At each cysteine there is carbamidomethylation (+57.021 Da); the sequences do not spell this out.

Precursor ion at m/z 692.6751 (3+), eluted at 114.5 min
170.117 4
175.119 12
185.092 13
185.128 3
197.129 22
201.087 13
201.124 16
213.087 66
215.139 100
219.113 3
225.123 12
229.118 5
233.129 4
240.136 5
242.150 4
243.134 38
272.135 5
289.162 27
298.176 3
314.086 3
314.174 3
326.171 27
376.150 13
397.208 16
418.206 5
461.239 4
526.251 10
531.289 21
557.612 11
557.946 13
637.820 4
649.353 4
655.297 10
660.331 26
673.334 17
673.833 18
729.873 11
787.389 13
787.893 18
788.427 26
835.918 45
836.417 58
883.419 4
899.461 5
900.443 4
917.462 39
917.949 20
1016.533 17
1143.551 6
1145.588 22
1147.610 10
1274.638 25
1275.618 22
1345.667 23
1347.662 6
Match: EIYPDIAEEVEKEIENR (0.99)
Modifications: none
Elemental formula: C90H142N22O34
Mass error: -1.2 ppm
Explained intensity: 87%
Backbone bonds with an ion: 15 of 16
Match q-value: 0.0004
Source protein: Uncharacterized protein (THAPSDRAFT_3817, B8BYV5)
Residues whose order the peaks leave open: E1-I2
Fragment annotation: 175.119 = y1, 185.092 = PD-28 internal, 185.128 = IA internal, 201.087 = AE internal, 201.124 = DI-28 internal, 213.087 = PD internal, 215.139 = a2, 225.123 = b2-18, 229.118 = DI internal, 243.134 = b2, 272.135 = y2-17, 289.162 = y2, 314.174 = IAE internal, 326.171 = PDI internal, 376.150 = YPD internal, 397.208 = PDIA internal, 418.206 = y3, 526.251 = PDIAE internal, 531.289 = y4, 557.612 = y14(3+), 557.946 = y14(3+) iso1, 637.820 = y10(2+), 655.297 = PDIAEE internal, 660.331 = y5, 673.334 = y11(2+), 673.833 = y11(2+) iso1, 729.873 = y12(2+), 787.389 = y13(2+), 787.893 = y13(2+) iso1, 788.427 = y6, 835.918 = y14(2+), 836.417 = y14(2+) iso1, 899.461 = y7-18, 900.443 = y7-17, 917.462 = y7, 1016.533 = y8, 1145.588 = y9, 1274.638 = y10, 1345.667 = y11

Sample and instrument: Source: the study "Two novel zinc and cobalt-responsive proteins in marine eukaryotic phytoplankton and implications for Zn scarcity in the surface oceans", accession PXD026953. Sample conditions: organism: Thalassiosira pseudonana; strain: CCMP1335; material: whole cells; treatment: cobalt added (no zinc); time: log phase; medium: EDTA-buffered trace metal seawater medium. Proteolytic enzyme: trypsin. The measurements were made on Q Exactive.